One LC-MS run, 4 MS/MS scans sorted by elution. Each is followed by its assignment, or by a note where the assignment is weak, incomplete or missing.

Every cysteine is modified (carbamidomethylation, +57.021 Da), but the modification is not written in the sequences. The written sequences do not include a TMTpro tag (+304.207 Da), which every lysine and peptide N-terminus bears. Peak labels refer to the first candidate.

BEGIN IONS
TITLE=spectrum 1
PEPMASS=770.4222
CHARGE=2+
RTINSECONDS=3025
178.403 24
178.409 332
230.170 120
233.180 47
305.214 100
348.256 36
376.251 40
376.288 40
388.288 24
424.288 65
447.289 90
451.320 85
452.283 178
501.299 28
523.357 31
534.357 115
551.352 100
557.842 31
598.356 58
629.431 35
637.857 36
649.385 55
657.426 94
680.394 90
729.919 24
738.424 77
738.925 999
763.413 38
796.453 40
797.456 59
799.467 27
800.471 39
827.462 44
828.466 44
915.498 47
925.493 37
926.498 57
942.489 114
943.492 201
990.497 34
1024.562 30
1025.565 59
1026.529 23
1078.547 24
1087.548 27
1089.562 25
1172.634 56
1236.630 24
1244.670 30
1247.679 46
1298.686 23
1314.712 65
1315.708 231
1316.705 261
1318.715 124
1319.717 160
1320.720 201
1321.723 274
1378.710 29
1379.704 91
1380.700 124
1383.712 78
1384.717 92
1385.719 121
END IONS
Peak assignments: 451.32 = y1 +K, 598.36 = y2 +M(+15.99), 452.28 = b1 +F, 551.35 = b2 +V, 680.39 = b3 +E, 827.46 = b4 +F, 942.49 = b5 +D, 534.36 = y2-CH4SO, 649.39 = y3-CH4SO, 796.45 = y4-CH4SO, 925.49 = y5-CH4SO, 1024.56 = y6-CH4SO, 424.29 = a1, 523.36 = a2, 799.47 = a4, 738.42 = parent-CH4SO²⁺, 305.21 = cleaved tag, 828.47 = b4 13C
Peptide matches:
* FVEFDM(+15.99)K: 85%
Elemental formula: C59[13C]14H112N10[15N]4O19S | Precursor mass error: -0.1 ppm | Share of listed intensity explained: 22% | Cleavages seen: 6 of 6

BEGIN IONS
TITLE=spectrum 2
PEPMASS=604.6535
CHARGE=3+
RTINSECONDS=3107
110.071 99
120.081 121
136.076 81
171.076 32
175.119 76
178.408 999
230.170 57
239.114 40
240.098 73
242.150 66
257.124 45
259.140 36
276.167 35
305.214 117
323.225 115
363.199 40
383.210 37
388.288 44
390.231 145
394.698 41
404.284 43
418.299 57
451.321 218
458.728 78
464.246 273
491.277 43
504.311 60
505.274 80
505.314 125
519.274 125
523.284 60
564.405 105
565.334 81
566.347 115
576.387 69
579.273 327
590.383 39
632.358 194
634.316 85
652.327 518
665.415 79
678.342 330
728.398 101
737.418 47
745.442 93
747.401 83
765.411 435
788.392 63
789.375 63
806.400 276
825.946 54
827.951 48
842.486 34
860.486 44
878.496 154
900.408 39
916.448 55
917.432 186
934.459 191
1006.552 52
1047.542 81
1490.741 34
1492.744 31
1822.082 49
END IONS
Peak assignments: 175.12 = y1 +R, 276.17 = y2 +T, 363.20 = y3 +S, 464.25 = y4 +T, 579.27 = y5 +D, 678.34 = y6 +V, 806.40 = y7 +Q, 934.46 = y8 +Q, 1047.54 = y9 +L, 523.28 = b1 +W(+31.99), 652.33 = b2 +E, 765.41 = b3 +L, 878.50 = b4 +L, 1006.55 = b5 +Q, 259.14 = y2-NH3, 788.39 = y7-H2O, 789.38 = y7-NH3, 394.70 = y7-H2O²⁺, 916.45 = y8-H2O, 917.43 = y8-NH3, 458.73 = y8-H2O²⁺, 634.32 = b2-H2O, 747.40 = b3-H2O, 860.49 = b4-H2O, 737.42 = a3, 242.15 = int. LQ, 257.12 = int. QQ, 305.21 = cleaved tag
Peptide matches:
* W(+31.99)ELLQQVDTSTR: 90%
Elemental formula: C72[13C]7H127N19[15N]2O27 | Precursor mass error: +0.0 ppm | Share of listed intensity explained: 51% | Cleavages seen: 11 of 11

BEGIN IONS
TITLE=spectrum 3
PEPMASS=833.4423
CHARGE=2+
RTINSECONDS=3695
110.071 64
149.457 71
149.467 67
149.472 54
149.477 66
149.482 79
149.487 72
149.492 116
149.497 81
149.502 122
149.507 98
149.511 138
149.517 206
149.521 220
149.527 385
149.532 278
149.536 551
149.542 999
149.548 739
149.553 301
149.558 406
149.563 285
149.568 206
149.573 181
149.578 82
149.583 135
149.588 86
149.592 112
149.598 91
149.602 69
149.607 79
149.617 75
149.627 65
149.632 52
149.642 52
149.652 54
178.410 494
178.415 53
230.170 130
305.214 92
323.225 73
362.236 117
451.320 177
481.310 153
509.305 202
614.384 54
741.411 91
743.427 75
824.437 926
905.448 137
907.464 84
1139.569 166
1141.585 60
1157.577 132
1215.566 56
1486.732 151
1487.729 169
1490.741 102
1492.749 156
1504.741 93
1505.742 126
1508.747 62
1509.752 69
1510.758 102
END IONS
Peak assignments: 451.32 = y1 +K, 614.38 = y2 +Y, 743.43 = y3 +E, 1157.58 = y6 +PW(+15.99)D, 362.24 = b1 +G, 509.31 = b2 +F, 1215.57 = b7, 1139.57 = y6-H2O, 905.45 = b5-H2O, 481.31 = a2, 824.44 = parent-H2O²⁺, 305.21 = cleaved tag
Peptide matches:
* GFPW(+15.99)DEYK: 55%

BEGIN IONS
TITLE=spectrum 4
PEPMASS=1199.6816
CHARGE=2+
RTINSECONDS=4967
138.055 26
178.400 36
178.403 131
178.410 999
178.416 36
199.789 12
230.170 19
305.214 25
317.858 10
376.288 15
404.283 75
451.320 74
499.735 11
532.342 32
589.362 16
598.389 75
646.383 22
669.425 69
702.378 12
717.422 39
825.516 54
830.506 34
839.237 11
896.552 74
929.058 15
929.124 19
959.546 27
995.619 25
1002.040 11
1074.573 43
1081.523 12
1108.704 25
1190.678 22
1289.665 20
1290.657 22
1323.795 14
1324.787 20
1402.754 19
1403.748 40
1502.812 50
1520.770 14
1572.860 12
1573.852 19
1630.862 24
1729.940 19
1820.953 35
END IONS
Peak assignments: 451.32 = y1 +K, 598.39 = y2 +F, 669.43 = y3 +A, 825.52 = y5 +GV, 896.55 = y6 +A, 995.62 = y7 +V, 1108.70 = y8 +L, 1324.79 = y10 +SQ(+0.98), 404.28 = b1 +V, 532.34 = b2 +Q, 589.36 = b3 +G, 646.38 = b4 +G, 717.42 = b5 +A, 830.51 = b6 +L, 959.55 = b7 +E, 1074.57 = b8 +D, 1290.66 = b10 +SQ(+0.98), 1403.75 = b11 +L, 1502.81 = b12 +V, 1573.85 = b13 +A, 1630.86 = b14 +G, 1729.94 = b15 +V, 376.29 = a1, 1190.68 = parent-H2O²⁺, 305.21 = cleaved tag
Peptide matches:
* VQGGALEDSQ(+0.98)LVAGVAFK: 95%
Elemental formula: C95[13C]14H178N22[15N]4O33 | Precursor mass error: +3.6 ppm | Share of listed intensity explained: 39% | Cleavages seen: 16 of 17

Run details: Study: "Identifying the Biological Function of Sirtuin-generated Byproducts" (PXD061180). Origin (species): Homo sapiens. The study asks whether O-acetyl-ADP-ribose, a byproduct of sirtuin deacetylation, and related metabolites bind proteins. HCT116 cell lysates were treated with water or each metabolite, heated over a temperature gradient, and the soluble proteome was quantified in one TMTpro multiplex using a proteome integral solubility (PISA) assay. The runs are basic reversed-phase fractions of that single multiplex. Sample conditions: strain: HCT116; material: cell lysate; extract: soluble fraction after 48-58 °C heat gradient; multiplexed treatments: water control, O-acetyl-ADP-ribose, ADP-ribose, nicotinamide, NAD, AMP (1 mM each). The proteins underwent trypsin digestion. Spectra were acquired by HCD fragmentation; the instrument was Orbitrap Fusion Lumos.